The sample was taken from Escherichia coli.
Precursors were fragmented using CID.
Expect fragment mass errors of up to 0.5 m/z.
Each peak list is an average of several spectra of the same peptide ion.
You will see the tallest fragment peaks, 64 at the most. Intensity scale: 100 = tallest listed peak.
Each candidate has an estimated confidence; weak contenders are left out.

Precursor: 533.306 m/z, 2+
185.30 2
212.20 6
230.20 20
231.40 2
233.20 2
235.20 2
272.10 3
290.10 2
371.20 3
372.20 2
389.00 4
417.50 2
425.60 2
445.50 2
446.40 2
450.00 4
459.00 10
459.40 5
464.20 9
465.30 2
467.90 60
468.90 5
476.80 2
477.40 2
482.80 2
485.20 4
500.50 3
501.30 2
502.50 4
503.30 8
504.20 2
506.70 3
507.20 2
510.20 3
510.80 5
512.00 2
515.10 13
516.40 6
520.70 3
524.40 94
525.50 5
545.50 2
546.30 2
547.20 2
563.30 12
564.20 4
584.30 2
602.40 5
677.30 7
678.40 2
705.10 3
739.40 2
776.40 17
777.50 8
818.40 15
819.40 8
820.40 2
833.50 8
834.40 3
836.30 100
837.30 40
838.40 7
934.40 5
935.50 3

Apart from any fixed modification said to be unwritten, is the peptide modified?
No, none.

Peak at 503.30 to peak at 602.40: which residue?
The gap amounts to 99.10; the matching residue is valine (V) at residue mass 99.07.

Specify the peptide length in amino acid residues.
Number of residues: 10.

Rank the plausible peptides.
TKPHVNVGTI [near certain]

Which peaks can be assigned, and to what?
y8+ 836.30 | parent-H2O++ 524.40 | b9++ 467.90 | y8+ isotope 837.30 | b2+ 230.20 | b7+ 776.40 | y8-H2O+ 818.40 | b5+ 563.30 | b4+ 464.20 | y8-H2O+ isotope 819.40 | y5+ 503.30 | b7+ isotope 777.50 | b8+ 833.50 | b6+ 677.30 | b2-H2O+ 212.20 | b9+ 934.40 | y6+ 602.40 | b5+ isotope 564.20 | y5-H2O+ 485.20 | y3-H2O+ 272.10 | y4-H2O+ 371.20 | b8+ isotope 834.40 | b9+ isotope 935.50 | y2+ 233.20 | b4+ isotope 465.30 | b5-NH3+ 546.30 | y5+ isotope 504.20 | y3+ 290.10 | b6+ isotope 678.40

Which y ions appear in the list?
y2, y3, y5, y6 and y8.